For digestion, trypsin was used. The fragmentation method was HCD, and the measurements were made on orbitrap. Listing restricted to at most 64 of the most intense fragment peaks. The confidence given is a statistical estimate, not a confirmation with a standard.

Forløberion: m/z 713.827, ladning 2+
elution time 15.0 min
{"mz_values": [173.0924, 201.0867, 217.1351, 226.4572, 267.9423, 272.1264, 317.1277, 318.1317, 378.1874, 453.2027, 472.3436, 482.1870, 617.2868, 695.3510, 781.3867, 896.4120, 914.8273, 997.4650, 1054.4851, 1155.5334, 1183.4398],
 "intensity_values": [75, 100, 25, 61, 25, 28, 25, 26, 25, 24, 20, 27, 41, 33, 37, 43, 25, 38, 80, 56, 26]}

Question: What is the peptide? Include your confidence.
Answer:
#1 AEATGTDTYEVNR 99%

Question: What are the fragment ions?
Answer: y6 (781.3867), y7 +D (896.4120), y8 +T (997.4650), y9 +G (1054.4851), y10 +T (1155.5334), b2 +AE (201.0867), b3 +A (272.1264), a2 (173.0924), internal TDT (318.1317)

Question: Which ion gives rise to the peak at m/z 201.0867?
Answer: What appears at m/z 201.0867 is b2, namely the first 2 residues (AE), charge 1+.

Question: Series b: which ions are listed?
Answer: b2 and b3.

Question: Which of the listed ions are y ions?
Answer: y6, y7, y8, y9 and y10.

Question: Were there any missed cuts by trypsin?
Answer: Zero.